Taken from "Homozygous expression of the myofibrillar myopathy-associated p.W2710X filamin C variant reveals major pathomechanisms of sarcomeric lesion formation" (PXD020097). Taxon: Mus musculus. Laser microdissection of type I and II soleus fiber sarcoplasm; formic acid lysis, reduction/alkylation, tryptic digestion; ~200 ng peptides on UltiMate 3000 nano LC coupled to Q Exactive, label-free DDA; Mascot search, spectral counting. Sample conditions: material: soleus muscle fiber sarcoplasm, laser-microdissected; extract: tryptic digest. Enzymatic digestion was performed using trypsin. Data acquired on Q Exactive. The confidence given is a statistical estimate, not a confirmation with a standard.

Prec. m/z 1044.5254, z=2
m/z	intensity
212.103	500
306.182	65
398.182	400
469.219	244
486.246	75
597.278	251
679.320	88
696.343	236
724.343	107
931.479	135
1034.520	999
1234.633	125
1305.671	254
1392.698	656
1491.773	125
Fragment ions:
1034.520  y9+
1392.698  y13+
212.103  b2+
398.182  b3+
1305.671  y12+
597.278  b5+
469.219  b4+
696.343  b6+
1491.773  y14+
1234.633  y11+
679.320  b6-NH3+
Matches:
1. PNWAQVSATVPITSC[+57.0215]TVEK (prob. 90%)
Modified residues: carbamidomethylation on C15 | Precursor error: +0.2 ppm | Matched intensity: 91% | Bond coverage: 8 of 18 | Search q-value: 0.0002 | Organism: Mus musculus | Precursor neutral mass: 2087.036 Da